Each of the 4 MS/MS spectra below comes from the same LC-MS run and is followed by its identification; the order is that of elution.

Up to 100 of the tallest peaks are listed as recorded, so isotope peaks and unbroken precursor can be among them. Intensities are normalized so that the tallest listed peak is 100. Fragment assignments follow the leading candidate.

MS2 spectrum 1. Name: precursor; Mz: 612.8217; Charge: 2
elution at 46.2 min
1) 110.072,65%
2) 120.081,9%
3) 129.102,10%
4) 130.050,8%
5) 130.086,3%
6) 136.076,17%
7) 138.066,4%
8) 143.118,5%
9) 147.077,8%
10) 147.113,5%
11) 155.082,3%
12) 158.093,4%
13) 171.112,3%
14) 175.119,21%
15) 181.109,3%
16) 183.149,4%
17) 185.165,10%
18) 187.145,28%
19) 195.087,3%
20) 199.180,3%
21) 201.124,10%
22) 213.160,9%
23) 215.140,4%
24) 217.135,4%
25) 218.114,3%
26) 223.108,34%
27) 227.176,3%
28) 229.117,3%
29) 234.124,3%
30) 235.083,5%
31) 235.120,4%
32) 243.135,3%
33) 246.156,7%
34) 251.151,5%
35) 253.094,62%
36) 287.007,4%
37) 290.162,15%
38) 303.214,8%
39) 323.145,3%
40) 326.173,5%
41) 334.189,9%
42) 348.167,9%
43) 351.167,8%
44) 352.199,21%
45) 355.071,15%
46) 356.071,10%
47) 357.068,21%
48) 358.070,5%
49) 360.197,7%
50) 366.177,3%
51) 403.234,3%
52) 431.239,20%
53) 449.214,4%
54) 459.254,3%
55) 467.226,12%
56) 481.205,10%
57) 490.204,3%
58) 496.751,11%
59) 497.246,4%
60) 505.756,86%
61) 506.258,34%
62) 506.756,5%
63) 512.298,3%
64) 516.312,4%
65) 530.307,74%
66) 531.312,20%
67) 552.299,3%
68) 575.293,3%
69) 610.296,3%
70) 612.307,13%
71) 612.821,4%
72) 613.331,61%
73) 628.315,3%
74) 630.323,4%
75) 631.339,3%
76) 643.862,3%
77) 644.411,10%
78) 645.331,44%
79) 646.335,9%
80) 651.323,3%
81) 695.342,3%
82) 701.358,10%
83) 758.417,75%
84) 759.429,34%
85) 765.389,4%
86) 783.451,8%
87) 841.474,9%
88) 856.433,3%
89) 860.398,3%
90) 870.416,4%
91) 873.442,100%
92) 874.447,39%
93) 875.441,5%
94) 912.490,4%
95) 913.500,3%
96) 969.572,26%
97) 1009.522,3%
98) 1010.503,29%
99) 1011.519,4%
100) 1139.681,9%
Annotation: y8 = 873.442, y9^2 = 505.756, y7 = 758.417, y5 = 530.307, imm(H) = 110.072, internal HD = 253.094, y6 = 645.331, y8 M+1 = 874.447, y9^2 M+1 = 506.258, y9 = 1010.503, a2 = 187.145, b3 = 352.199, y1 = 175.119, y5 M+1 = 531.312, y4 = 431.239, b4 = 467.226, y9-18^2 = 496.751, internal HDLD = 481.205, internal DL-28 = 201.124, y6 M+1 = 646.335, b3-18 = 334.189, y2 = 246.156, y3 = 360.197, internal VA-28 = 143.118, internal LH = 251.151, y9^2 M+2 = 506.756, p^2 = 612.821, b2 = 215.140, y1-17 = 158.093, y9-17^2 = 497.246, b4-18 = 449.214, b6 = 695.342, internal DL = 229.117, internal VA = 171.112, internal LHD = 366.177
First choice: TLHDLDVANAR
Confidence: 0.99
PTMs: none
Monoisotopic mass: 1223.6258 Da
Protein match: RuvB-like 1 (RUVBL1, Q9Y265)
Organism: Homo sapiens
Neutral mass: 1223.629 Da

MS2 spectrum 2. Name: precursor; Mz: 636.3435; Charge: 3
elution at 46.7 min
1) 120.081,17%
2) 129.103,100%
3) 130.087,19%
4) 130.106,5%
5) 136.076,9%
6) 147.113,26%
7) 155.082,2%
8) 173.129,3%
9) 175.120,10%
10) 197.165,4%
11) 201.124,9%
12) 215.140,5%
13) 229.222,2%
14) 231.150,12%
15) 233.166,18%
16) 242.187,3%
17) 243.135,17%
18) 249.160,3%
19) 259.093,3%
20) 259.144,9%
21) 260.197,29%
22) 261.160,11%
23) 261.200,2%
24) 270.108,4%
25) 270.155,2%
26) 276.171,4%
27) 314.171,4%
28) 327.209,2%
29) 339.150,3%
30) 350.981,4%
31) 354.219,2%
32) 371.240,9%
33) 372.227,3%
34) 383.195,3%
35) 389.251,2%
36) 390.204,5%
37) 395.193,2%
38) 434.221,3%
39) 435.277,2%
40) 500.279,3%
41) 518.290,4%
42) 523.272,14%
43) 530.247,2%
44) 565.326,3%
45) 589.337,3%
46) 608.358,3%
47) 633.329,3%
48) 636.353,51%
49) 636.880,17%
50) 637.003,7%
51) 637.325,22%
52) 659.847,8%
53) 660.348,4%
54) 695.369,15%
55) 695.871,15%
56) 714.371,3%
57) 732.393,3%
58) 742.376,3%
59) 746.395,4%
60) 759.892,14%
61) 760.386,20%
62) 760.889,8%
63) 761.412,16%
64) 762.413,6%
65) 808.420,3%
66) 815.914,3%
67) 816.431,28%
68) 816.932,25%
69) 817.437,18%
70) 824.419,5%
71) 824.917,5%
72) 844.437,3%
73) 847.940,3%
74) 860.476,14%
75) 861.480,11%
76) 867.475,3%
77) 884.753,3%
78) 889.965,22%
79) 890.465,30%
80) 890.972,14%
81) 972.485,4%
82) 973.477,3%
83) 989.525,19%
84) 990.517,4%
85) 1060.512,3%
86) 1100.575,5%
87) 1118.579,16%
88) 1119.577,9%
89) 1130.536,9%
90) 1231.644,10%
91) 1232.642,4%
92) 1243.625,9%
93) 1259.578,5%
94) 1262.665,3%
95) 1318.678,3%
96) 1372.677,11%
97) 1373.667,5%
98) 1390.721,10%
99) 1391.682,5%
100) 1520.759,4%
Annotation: y1-18 = 129.103, y15^2 M+1 = 890.465, y2 = 260.197, y14^2 = 816.431, y1 = 147.113, y14^2 M+1 = 816.932, y15^2 = 889.965, y8 = 989.525, y1-17 = 130.087, y14^2 M+2 = 817.437, internal FL-28 = 233.166, imm(F) = 120.081, internal LE = 243.135, y9 = 1118.579, y6 = 761.412, b12^2 = 695.369, b12^2 M+1 = 695.871, b13^2 = 759.892, y15^2 M+2 = 890.972, y7 = 860.476, y12-17 = 1372.677, internal FL = 261.160, y7 M+1 = 861.480, y10 = 1231.644, b2-17 = 259.144, b3-18 = 371.240, internal SL = 201.124, y9 M+1 = 1119.577, y11^2 = 659.847, y6 M+1 = 762.413, b14^2 M+1 = 824.917, b14^2 = 824.419, y9-18 = 1100.575, y1-18 M+1 = 130.106, internal LE-28 = 215.140, internal FLE = 390.204, y11^2 M+1 = 660.348, b2 = 276.171, internal LEA = 314.171, y10 M+1 = 1232.642, b4 = 518.290, y8-17 = 972.485, b3-17 = 372.227, y11 = 1318.678, internal EE = 259.093, internal SL-28 = 173.129, b4-18 = 500.279, y2-18 = 242.187, b5 = 589.337, b14-17^2 = 815.914, b3 = 389.251, y2 M+1 = 261.200
First choice: KFLEASLEEVSREELK
Confidence: 0.99
PTMs: none
Monoisotopic mass: 1906.0048 Da
Protein match: Helicase SRCAP (SRCAP, Q6ZRS2)
Organism: Homo sapiens
Neutral mass: 1906.009 Da

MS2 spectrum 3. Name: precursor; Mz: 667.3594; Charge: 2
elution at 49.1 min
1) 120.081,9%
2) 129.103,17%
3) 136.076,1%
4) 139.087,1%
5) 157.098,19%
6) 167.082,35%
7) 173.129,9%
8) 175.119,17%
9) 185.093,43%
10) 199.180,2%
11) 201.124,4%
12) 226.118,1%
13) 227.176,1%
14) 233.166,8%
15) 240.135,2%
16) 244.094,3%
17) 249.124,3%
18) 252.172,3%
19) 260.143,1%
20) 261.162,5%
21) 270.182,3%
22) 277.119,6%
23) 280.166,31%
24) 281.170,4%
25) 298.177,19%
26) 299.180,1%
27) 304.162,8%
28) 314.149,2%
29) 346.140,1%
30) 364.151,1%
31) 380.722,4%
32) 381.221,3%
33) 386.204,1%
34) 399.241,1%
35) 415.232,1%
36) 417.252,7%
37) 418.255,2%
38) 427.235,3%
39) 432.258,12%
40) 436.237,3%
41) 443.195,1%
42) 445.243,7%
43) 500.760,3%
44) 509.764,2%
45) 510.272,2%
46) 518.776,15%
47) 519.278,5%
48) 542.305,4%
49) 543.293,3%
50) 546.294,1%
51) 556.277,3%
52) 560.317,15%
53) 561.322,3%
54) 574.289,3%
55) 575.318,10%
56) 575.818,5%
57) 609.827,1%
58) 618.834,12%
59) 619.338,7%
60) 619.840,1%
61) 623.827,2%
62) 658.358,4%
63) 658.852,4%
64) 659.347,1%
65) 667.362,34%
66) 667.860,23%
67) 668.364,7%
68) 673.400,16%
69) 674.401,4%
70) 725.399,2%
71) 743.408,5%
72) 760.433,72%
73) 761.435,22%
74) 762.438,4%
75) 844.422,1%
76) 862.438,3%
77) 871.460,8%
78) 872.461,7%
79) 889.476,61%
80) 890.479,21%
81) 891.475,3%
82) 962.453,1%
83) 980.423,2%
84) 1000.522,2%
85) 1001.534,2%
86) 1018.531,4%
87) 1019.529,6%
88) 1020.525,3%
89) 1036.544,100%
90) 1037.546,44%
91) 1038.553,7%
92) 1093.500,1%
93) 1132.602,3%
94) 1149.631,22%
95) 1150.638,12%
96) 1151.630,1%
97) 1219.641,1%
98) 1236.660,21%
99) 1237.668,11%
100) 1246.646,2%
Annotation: y8 = 1036.544, y6 = 760.433, y7 = 889.476, y8 M+1 = 1037.546, b2 = 185.093, b2-18 = 167.082, p^2 = 667.362, b3-18 = 280.166, p^2 M+1 = 667.860, y6 M+1 = 761.435, y9 = 1149.631, y7 M+1 = 890.479, y10 = 1236.660, a2 = 157.098, b3 = 298.177, y1 = 175.119, y5 = 673.400, y4 = 560.317, y8^2 = 518.776, y10^2 = 618.834, y9 M+1 = 1150.638, y3 = 432.258, y10 M+1 = 1237.668, y9^2 = 575.318, internal SI-28 = 173.129, imm(F) = 120.081, y7-18 = 871.460, y2 = 304.162, internal IF-28 = 233.166, y8 M+2 = 1038.553, a4 = 417.252, y7-18 M+1 = 872.461, y10^2 M+1 = 619.338, p^2 M+2 = 668.364, b4 = 445.243, internal FE = 277.119, y8^2 M+1 = 519.278, internal IF = 261.162, y9^2 M+1 = 575.818, y6-17 = 743.408, y5 M+1 = 674.401, p-18^2 = 658.358, b3-18 M+1 = 281.170, y6^2 = 380.722, y4-18 = 542.305, y8-18 = 1018.531, internal SI = 201.124, y6 M+2 = 762.438, b5 = 574.289, y7-18^2 = 436.237, internal FE-28 = 249.124, b5-18 = 556.277, y4 M+1 = 561.322, a3 = 270.182, y4-17 = 543.293, b4-18 = 427.235, y7 M+2 = 891.475, y6^2 M+1 = 381.221, y9-17 = 1132.602, a4 M+1 = 418.255, y3-17 = 415.232, b3 M+1 = 299.180, y10^2 M+2 = 619.840, internal FES = 364.151, a5 = 546.294, y10-18^2 = 609.827, internal FES-18 = 346.140, internal QKE = 386.204, y10-17 = 1219.641
First choice: PSIFESLQKER
Confidence: 0.99
PTMs: none
Monoisotopic mass: 1332.7038 Da
Protein match: RuvB-like 1 (RUVBL1, Q9Y265)
Organism: Homo sapiens
Neutral mass: 1332.704 Da

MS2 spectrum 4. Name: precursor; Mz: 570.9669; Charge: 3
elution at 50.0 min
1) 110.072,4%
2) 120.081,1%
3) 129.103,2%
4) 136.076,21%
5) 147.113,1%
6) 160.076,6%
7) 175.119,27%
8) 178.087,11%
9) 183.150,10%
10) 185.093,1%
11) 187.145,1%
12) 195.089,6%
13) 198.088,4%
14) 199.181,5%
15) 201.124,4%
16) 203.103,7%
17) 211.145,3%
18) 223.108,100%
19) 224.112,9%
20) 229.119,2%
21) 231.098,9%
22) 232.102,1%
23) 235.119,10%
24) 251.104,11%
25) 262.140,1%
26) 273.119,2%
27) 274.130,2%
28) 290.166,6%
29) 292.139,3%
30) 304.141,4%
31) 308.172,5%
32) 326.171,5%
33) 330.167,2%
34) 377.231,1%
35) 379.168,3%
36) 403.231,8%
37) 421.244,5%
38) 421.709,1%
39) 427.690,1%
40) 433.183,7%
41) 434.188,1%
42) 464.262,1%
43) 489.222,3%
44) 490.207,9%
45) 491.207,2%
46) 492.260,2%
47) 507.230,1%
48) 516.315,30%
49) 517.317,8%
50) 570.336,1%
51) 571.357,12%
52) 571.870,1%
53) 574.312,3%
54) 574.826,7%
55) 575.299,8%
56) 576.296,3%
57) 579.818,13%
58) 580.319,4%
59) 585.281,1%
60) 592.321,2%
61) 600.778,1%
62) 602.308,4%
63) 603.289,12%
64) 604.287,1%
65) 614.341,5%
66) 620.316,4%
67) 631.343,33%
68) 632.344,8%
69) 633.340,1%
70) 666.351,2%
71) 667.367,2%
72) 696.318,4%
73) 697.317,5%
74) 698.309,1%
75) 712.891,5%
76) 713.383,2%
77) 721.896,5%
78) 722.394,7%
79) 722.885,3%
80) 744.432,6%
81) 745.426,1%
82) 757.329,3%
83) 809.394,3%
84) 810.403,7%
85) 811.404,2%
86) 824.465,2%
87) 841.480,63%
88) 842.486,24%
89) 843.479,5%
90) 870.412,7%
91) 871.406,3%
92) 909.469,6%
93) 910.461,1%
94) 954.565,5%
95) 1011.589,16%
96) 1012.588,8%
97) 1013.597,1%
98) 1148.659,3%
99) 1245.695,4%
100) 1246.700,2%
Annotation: a2 = 223.108, y7 = 841.480, y5 = 631.343, y4 = 516.315, y1 = 175.119, y7 M+1 = 842.486, imm(Y) = 136.076, y9 = 1011.589, b2 = 251.104, internal IP-28 = 183.150, internal PH = 235.119, a2 M+1 = 224.112, y5 M+1 = 632.344, y4 M+1 = 517.317, y9 M+1 = 1012.588, y3 = 403.231, y13-18^2 M+1 = 722.394, b8 = 870.412, y10^2 = 574.826, internal HG = 195.089, y6 = 744.432, internal HGI = 308.172, y8 = 954.565, internal PID = 326.171, y7^2 = 421.244, y13-18^2 = 721.896, imm(H) = 110.072, y11 = 1245.695, internal ID-28 = 201.124, b7 = 757.329, internal PHG = 292.139, internal IP = 211.145, y2-17 = 273.119, y11 M+1 = 1246.700, internal ID = 229.119, internal PIDLLD = 667.367, internal SP = 185.093, y9 M+2 = 1013.597
First choice: SYQSPHGIPIDLLDR
Confidence: 0.99
PTMs: none
Monoisotopic mass: 1709.8737 Da
Protein match: RuvB-like 2 (RUVBL2, Q9Y230)
Organism: Homo sapiens
Neutral mass: 1709.879 Da

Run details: The sample was obtained from Homo sapiens. MS/MS fragmentation: HCD.